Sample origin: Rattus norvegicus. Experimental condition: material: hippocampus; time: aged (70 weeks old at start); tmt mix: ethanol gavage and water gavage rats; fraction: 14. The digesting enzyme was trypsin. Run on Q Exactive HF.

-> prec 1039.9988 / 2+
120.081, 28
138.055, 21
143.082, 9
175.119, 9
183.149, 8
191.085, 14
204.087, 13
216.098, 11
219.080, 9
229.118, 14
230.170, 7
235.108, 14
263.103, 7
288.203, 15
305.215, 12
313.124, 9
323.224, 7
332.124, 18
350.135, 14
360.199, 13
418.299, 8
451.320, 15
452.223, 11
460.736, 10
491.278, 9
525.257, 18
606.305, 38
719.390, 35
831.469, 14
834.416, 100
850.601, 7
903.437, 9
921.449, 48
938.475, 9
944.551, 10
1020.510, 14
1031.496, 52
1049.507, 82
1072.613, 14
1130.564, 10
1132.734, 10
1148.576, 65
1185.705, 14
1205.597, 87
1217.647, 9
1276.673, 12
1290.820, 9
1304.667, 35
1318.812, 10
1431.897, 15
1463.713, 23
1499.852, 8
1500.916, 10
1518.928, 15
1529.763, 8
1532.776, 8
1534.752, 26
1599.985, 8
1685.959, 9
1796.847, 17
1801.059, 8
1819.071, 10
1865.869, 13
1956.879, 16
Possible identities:
* [TMTpro]-GEDLDSQVGVIDFSMY 0.99
Monoisotopic mass: 2077.9839 Da
Error: -0.4 ppm
Share of listed intensity explained: 61%
Bond coverage: 11 of 15
Neutral mass: 2077.983 Da
Termini: one end was not made by the enzyme
Peaks accounted for: 120.081 (imm(F)); 191.085 (int. SM-CO); 216.098 (int. SQ); 219.080 (int. SM); 229.118 (int. DL); 235.108 (int. FS); 263.103 (int. DF); 305.215 (cleaved tag); 313.124 (y2); 332.124 (int. DFS-H2O); 350.135 (int. DFS); 491.278 (b2); 606.305 (b3); 719.390 (b4); 834.416 (b5); 903.437 (b6-H2O); 921.449 (b6); 1031.496 (prec-NH3^2); 1049.507 (b7); 1130.564 (b8-H2O); 1148.576 (b8); 1205.597 (b9); 1276.673 (a10); 1304.667 (b10); 1532.776 (b12)